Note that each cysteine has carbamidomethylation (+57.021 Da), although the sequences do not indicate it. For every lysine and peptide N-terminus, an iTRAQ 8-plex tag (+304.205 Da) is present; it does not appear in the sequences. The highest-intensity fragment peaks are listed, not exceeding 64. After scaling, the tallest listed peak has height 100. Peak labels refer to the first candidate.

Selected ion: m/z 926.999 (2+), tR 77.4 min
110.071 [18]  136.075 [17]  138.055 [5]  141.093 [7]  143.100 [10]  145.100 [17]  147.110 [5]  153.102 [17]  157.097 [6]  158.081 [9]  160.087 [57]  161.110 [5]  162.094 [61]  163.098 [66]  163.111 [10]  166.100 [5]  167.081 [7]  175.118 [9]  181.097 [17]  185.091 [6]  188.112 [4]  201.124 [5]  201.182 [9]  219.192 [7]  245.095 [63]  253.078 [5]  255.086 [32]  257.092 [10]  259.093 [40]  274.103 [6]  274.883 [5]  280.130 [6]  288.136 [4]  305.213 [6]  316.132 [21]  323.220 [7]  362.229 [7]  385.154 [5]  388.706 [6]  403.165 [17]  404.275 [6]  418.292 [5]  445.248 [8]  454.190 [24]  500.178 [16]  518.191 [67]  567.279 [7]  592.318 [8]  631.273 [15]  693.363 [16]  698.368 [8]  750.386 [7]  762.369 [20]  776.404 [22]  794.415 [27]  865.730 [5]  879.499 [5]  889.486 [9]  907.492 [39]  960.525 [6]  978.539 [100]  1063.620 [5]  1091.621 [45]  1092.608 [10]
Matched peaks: y7 at 762.369 | b1 +G at 362.229 | b3 +TE at 592.318 | b4 +T at 693.363 | b5 +T at 794.415 | b6 +L at 907.492 | b7 +A at 978.539 | b8 +L at 1091.621 | y7-CH4SO at 698.368 | b5-H2O at 776.404 | b6-H2O at 889.486 | b7-H2O at 960.525 | a6 at 879.499 | a8 at 1063.620 | internal ASD at 274.103 | internal PM[Oxidation]A at 316.132 | internal PM[Oxidation]ASD at 518.191 | internal PM[Oxidation]ASDL at 631.273
Best match: GTETTLALPM[Oxidation]ASDLL
ID confidence: toss-up
Lower-ranked matches: GTETTLALP[Oxidation]MASDLL (long shot)
The site of the modification is ambiguous.
From protein: Collagen alpha-1(XIV) chain (COL14A1, Q05707)
Protein's organism: Homo sapiens

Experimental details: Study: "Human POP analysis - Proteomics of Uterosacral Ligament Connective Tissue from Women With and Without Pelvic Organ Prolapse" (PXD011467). Origin (species): Homo sapiens. Sample conditions: material: uterosacral ligament connective tissue. For digestion, trypsin was used. Spectra from Q Exactive.